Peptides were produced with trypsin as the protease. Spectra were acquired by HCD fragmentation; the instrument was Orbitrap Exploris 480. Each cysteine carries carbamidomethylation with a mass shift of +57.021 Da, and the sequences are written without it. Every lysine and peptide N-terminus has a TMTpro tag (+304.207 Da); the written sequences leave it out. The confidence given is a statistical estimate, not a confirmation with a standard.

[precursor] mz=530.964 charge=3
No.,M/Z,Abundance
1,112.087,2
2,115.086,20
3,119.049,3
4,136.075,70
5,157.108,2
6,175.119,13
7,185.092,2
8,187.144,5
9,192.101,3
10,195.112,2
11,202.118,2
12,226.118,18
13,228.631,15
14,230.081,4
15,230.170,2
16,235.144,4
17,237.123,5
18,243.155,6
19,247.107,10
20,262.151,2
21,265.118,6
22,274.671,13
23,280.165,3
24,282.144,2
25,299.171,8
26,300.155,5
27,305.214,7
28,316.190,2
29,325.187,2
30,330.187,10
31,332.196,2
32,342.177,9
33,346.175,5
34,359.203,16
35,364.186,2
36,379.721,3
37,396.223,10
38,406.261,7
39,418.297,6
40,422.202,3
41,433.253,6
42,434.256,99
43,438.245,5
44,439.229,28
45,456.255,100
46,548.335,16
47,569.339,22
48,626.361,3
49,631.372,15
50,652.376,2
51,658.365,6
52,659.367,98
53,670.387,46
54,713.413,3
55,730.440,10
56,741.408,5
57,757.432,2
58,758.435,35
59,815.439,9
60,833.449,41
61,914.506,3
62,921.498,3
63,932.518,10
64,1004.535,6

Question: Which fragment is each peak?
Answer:
112.087: immonium R-NH3
136.075: immonium Y
157.108: y1-H2O
175.119: y1
185.092: internal PS
195.112: internal PP
226.118: internal PQ
228.631: y4^2
237.123: internal YT-CO
247.107: internal YT-H2O
262.151: y2
265.118: internal YT
282.144: internal PPS
305.214: tag ion
325.187: internal PQV
342.177: y3-NH3
346.175: internal VYT-H2O
359.203: y3
364.186: internal VYT
406.261: a1
434.256: b1
438.245: y4-H2O
439.229: y4-NH3
456.255: y4
569.339: y5
631.372: a3
652.376: y6-H2O
659.367: b3
670.387: y6
730.440: a4
741.408: b4-NH3
758.435: b4
815.439: y7-H2O
833.449: y7
914.506: y8-H2O
921.498: b5
932.518: y8
1004.535: b6-H2O

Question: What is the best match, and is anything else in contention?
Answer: EPQVYTLPPSR
Assignment confidence: 99%
Runners-up: none in contention

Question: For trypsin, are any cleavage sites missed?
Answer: It has none.

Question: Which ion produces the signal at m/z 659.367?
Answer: The m/z 659.367 peak is b3, meaning the first 3 residues (EPQ), charge 1+.